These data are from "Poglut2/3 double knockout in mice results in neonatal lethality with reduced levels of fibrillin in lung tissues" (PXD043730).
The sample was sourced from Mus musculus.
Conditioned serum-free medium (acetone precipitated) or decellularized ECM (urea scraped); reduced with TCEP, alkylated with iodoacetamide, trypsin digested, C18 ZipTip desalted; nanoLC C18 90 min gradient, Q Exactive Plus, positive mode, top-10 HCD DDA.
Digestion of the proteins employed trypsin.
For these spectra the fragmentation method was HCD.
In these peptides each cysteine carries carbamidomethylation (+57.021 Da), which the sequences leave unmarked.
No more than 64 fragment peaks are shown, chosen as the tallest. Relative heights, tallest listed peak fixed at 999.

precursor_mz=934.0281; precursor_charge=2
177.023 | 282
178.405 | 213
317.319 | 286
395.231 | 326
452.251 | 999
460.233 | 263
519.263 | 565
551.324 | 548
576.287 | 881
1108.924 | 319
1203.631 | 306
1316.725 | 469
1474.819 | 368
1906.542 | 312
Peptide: (pyro)-QAIVGVLGESLKLPCTAK [highly likely, 90%]
Modified residues: cyclisation to pyroglutamate on the N-terminus; Error: +7.1 ppm; Intensity explained: 58%; Bond coverage: 5 of 17; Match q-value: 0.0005; Taxon: Mus musculus
Peak annotations: y5 (576.287), y11 (1203.631), y12 +L (1316.725), b4 (395.231), b5 +G (452.251), b6 +V (551.324)